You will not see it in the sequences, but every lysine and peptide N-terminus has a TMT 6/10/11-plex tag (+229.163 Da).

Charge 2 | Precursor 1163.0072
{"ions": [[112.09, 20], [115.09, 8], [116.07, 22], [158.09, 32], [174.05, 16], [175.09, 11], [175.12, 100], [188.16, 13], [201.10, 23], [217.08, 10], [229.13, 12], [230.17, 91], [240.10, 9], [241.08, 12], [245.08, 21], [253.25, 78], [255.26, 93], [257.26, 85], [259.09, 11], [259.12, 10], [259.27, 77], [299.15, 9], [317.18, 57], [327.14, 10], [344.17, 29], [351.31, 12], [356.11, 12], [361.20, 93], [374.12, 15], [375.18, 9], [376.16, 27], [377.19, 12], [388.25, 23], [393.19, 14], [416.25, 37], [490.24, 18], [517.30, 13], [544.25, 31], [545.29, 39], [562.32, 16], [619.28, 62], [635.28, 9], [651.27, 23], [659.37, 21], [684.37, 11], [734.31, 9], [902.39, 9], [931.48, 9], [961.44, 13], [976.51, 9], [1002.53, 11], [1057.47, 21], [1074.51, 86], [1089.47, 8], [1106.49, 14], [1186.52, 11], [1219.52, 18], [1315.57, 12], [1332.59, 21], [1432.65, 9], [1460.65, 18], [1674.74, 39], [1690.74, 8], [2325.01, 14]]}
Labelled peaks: 112.09: imm. R-NH3, 158.09: y1-NH3, 175.12: y1, 230.17: tag ion, 356.11: int(EED-H2O), 374.12: int(EED), 375.18: y2-H2O, 376.16: y2-NH3, 388.25: a1, 393.19: y2, 416.25: b1, 517.30: a2, 545.29: b2, 651.27: y4, 684.37: b3-NH3, 1057.47: b6-NH3, 1074.51: b6, 1186.52: b7-NH3, 1315.57: b8-NH3, 1332.59: b8, 1432.65: a9, 1460.65: b9, 1674.74: b11, 2325.01: p
Call: WEREEDEEQVDEEW[Dioxidation]R
Chance of being right: 40%
Observed mass: 2324.000 Da

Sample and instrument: Source species: Lathyrus oleraceus subsp. oleraceus. Sample conditions: material: seed protein isolate. Digestion: trypsin. Measurements were performed with Q Exactive as the instrument.